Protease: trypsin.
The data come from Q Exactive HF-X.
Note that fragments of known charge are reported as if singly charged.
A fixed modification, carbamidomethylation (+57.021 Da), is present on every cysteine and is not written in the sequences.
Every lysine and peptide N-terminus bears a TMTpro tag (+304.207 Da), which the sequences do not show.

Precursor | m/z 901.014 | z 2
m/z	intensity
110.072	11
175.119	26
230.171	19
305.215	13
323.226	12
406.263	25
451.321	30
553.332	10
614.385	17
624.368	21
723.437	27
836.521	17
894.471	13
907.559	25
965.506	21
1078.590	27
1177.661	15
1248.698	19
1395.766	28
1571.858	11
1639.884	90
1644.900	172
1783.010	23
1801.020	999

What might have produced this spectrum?
TFAVLAYSNILER
Conf.: 0.99

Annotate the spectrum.
* 1801.02 = prec
* 1395.77 = y12
* 1078.59 = y9
* 723.44 = b4
* 175.12 = y1
* 907.56 = b6
* 406.26 = b1
* 965.51 = y8
* 624.37 = b3
* 1248.70 = y11
* 836.52 = b5
* 1177.66 = y10
* 305.22 = cleaved tag
* 894.47 = y7
* 553.33 = b2

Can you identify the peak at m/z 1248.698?
Assignment for m/z 1248.698: y11, i.e. the last 11 residues (AVLAYSNILER), charge 1+.